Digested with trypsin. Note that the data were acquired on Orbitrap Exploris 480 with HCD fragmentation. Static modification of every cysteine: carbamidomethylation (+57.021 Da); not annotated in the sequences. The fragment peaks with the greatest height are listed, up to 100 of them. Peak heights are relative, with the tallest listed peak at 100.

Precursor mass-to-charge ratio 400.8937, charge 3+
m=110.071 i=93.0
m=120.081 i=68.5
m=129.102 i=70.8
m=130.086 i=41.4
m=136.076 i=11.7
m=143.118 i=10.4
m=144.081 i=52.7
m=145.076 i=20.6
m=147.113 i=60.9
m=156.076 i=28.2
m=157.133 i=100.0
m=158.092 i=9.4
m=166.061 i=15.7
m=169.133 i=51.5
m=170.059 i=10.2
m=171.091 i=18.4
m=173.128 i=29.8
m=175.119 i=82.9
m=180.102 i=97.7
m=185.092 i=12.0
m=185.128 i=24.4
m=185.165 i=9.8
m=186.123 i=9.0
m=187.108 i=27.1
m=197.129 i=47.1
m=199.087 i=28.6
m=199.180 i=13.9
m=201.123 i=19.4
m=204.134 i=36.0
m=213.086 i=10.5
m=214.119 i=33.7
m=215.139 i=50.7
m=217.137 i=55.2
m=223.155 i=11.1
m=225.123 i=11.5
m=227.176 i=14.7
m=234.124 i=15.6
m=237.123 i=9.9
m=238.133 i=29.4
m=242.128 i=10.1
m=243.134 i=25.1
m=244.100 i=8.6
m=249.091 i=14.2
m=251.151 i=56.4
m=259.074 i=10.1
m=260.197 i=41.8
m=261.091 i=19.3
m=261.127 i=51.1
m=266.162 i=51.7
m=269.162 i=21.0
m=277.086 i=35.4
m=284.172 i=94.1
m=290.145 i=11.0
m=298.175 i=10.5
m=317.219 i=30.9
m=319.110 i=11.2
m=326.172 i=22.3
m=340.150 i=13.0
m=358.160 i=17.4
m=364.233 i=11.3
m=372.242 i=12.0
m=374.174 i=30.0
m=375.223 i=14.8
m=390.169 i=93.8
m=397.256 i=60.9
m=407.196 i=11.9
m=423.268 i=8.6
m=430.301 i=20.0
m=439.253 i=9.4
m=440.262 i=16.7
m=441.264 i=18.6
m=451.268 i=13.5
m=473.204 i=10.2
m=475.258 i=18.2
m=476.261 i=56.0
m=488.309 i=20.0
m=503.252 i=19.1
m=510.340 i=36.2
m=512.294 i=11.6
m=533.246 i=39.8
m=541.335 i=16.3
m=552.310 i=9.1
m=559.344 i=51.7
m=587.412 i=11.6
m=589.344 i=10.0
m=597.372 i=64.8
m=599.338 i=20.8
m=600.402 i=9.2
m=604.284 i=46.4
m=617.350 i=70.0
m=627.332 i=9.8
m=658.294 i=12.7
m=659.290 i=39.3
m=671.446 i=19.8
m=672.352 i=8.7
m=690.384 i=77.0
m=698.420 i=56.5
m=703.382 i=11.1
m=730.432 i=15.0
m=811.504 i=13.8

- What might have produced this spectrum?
  LM(+15.99)EITSLLHK, 0.99

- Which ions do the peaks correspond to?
    110.071 imm(H)
  129.102 y(1)-H2O+
  130.086 y(1)-NH3+
  147.113 y(1)+
  197.129 b(2)-CH4SO+
  261.127 b(2)+
  266.162 y(2)-H2O+
  284.172 y(2)+
  326.172 b(3)-CH4SO+
  364.233 LLH internal
  390.169 b(3)+
  397.256 y(3)+
  439.253 b(4)-CH4SO+
  451.268 SLLH internal
  475.258 a(4)+
  503.252 b(4)+
  510.340 y(4)+
  597.372 y(5)+
  627.332 b(6)-CH4SO+
  698.420 y(6)+
  811.504 y(7)+

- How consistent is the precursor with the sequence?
  m/z (calc) = 400.8934; error = +0.7 ppm.